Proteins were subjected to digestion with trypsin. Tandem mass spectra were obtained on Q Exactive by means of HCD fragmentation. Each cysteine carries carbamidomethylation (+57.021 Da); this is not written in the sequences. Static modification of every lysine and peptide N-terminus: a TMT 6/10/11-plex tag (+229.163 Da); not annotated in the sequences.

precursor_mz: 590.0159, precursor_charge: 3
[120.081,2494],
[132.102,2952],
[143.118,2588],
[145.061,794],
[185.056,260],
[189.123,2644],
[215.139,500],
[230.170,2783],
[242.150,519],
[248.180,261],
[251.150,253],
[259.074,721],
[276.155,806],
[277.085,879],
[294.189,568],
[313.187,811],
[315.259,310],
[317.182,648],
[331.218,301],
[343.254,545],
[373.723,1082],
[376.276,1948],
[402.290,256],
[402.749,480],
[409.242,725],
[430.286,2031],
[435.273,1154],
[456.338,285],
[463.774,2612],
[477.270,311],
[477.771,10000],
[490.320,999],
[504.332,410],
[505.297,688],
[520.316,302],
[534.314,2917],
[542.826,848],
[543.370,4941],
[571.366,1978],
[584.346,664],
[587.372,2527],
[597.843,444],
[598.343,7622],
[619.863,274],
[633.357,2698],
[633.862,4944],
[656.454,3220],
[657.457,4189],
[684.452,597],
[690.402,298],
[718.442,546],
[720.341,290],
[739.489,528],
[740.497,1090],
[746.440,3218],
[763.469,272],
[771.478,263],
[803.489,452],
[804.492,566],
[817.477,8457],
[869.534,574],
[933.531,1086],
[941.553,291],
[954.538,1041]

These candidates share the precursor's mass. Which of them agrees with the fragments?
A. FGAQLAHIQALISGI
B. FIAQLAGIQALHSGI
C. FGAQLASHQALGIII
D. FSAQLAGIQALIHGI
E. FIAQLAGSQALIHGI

Select A (FGAQLAHIQALISGI). Matched ions (b and y): 13 for A, 4 for B, 5 for C, 2 for D and 3 for E.

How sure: 0.99
Fragment annotation:
- 120.081: F immonium
- 132.102: y1
- 145.061: internal SG
- 189.123: y2
- 230.170: whole tag
- 242.150: internal QL
- 251.150: internal HI
- 276.155: y3
- 313.187: internal AQL
- 435.273: internal LAHI
- 477.771: b7²⁺
- 505.297: b3
- 534.314: b8²⁺
- 598.343: b9²⁺
- 633.357: b4
- 633.862: b10²⁺
- 690.402: b11²⁺
- 718.442: a5
- 746.440: b5
- 817.477: b6
- 954.538: b7